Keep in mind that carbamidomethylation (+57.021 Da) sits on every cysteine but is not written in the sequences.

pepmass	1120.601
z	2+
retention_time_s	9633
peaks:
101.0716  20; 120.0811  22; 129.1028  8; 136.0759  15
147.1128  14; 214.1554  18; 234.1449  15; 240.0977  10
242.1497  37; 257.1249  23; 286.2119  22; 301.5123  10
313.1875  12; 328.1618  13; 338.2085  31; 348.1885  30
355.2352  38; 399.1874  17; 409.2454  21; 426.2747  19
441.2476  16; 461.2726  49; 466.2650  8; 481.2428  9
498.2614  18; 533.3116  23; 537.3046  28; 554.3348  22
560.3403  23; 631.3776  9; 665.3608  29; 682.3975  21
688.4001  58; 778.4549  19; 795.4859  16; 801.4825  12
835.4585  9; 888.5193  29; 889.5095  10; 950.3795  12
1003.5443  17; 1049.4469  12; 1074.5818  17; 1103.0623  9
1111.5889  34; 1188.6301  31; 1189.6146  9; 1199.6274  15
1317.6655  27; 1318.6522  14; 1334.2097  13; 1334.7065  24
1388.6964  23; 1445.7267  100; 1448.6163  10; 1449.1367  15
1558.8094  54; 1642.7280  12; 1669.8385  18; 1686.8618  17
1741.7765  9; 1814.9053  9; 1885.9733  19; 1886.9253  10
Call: QLLAQQLGAENADSIGAVLNSK
Certainty: 99%
Chemical formula: C95H162N28O34 | Monoisotopic mass: 2239.1808 Da | Intensity explained: 74% | Observed mass: 2239.187 Da | Residues the ladder does not order: Q1-L2
Labelled peaks:
1445.73: y(15)
688.40: y(7)
1558.81: y(16)
461.27: y(4)
355.24: b(3)
242.15: b(2)
1111.59: prec-H2O 2+
338.21: b(3)-NH3
1188.63: y(12)
348.19: y(3)
888.52: y(9)
665.36: b(6)-NH3
537.30: b(5)-NH3
1317.67: y(13)
560.34: y(5)
257.12: internal QQ
1388.70: y(14)
554.33: b(5)
682.40: b(6)
409.25: b(4)-NH3
101.07: a(1)
778.45: b(7)-NH3
426.27: b(4)
1885.97: y(19)
214.16: a(2)
1669.84: y(17)-NH3
1003.54: y(10)
1074.58: y(11)
1686.86: y(17)
441.25: internal LAQQ
234.14: y(2)
147.11: y(1)
328.16: internal AQQ
313.19: internal LAQ
801.48: y(8)
1814.91: y(18)
631.38: y(6)
835.46: b(8)-NH3
129.10: y(1)-H2O

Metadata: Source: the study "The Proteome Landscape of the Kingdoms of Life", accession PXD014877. Cleaved with trypsin. Recorded with HCD fragmentation (instrument: Q Exactive).